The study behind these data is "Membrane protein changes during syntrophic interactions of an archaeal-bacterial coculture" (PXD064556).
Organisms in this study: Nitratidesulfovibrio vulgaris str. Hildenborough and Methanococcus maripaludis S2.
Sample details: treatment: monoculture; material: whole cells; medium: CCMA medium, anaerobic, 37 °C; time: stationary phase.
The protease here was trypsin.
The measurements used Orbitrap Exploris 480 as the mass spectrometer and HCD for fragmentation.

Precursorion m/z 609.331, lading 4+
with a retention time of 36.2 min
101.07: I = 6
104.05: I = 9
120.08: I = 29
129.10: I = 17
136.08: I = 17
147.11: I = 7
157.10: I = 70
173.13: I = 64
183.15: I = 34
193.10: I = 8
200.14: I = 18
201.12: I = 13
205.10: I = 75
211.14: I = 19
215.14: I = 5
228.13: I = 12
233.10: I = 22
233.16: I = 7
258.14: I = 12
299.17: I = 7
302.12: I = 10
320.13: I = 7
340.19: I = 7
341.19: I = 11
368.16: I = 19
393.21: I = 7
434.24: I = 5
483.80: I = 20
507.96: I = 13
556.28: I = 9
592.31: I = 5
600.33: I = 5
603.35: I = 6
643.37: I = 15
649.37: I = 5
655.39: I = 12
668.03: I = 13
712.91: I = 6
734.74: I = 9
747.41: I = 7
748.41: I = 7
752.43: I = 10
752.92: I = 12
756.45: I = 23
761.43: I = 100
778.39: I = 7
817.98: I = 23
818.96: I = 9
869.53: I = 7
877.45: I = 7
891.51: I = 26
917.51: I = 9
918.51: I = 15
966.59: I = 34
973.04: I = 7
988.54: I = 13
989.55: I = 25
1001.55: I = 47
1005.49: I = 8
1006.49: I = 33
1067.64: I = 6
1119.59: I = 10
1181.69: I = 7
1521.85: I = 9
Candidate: TMSIGYFLPDKNTPIIWRGPK
Conf.: 99%
PTMs: none
Calculated monoisotopic mass: 2433.2879 Da
Explained intensity: 69%
Bond coverage: 15 of 20
Protein match: Iron-sulfur cluster carrier protein (MMP0704, Q6LZC5)
Protein positions: 113-133
Taxon: Methanococcus maripaludis
Measured neutral mass: 2433.295 Da
Residues whose order the peaks leave open: T1-M2, P14-I15, W17-P20
Identified fragments: 104.05 [immonium M] | 120.08 [immonium F] | 129.10 [y(1)-H2O] | 136.08 [immonium Y] | 147.11 [y(1)] | 173.13 [internal-SI-CO] | 183.15 [internal-LP-CO] | 201.12 [internal-SI] | 205.10 [a(2)] | 211.14 [internal-LP] | 233.10 [b(2)] | 258.14 [internal-SIG] | 302.12 [b(3)-H2O] | 320.13 [b(3)] | 368.16 [internal-GYF] | 483.80 [y(8)^2] | 507.96 [y(13)^3] | 556.28 [internal-PDKNT] | 643.37 [y(5)] | 655.39 [y(11)^2] | 668.03 [y(17)^3] | 712.91 [y(12)^2] | 734.74 [y(19)^3] | 752.43 [y(13)-H2O^2] | 752.92 [y(13)-NH3^2] | 756.45 [y(6)] | 761.43 [y(13)^2] | 817.98 [y(14)^2] | 891.51 [y(15)^2] | 966.59 [y(8)] | 973.04 [y(16)^2] | 1001.55 [y(17)^2] | 1067.64 [y(9)] | 1181.69 [y(10)] | 1521.85 [y(13)]